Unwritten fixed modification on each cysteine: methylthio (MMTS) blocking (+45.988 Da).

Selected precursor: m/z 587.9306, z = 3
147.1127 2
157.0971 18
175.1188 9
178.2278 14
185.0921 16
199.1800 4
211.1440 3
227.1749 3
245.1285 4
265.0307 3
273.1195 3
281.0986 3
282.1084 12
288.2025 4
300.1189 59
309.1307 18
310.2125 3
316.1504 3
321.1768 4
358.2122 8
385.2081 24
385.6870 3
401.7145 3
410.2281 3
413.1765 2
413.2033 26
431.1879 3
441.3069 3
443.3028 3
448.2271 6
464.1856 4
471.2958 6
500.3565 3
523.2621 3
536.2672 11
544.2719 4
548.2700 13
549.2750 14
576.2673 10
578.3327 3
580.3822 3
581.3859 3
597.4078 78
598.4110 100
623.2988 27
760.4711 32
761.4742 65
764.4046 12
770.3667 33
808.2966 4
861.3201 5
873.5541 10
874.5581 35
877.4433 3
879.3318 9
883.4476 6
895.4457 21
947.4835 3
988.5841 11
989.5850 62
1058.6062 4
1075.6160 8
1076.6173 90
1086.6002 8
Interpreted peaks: 147.1127 [y1]; 321.1768 [y3]; 536.2672 [y5]; 623.2988 [y6]; 770.3667 [y7]; 385.6870 [y7++]; 883.4476 [y8]; 273.1195 [b3]; 431.1879 [b5]; 544.2719 [b6]; 808.2966 [b8]; 879.3318 [b9]; 413.1765 [b5-H2O]; 861.3201 [b9-H2O]
Proposed sequence: SGQSALCDALFSSQSSK
Match probability: 90%
Calculated monoisotopic mass: 1760.7709 Da | Precursor mass error: -0.5 ppm | Explained intensity: 12% | Bonds covered: 10 of 16 | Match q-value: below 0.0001 | Taxon: Mus musculus | Neutral mass: 1760.770 Da | Residues the ladder does not order: S1-Q3, S4-A5, C7-D8, S13-Q14

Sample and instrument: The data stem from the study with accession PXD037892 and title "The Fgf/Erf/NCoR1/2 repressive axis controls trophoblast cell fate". Organism: Mus musculus. Sample details: strain: TSGFP trophoblast stem cell line; material: trophoblast stem cells; genotype: Tbl1x-3xFlag overexpression; treatment: PD0325901; dose: 3 µM; extract: anti-FLAG co-immunoprecipitation of nuclear extract, on-bead digest; method: Orbitrap Fusion Lumos. Proteins were digested with trypsin. The fragmentation method was HCD.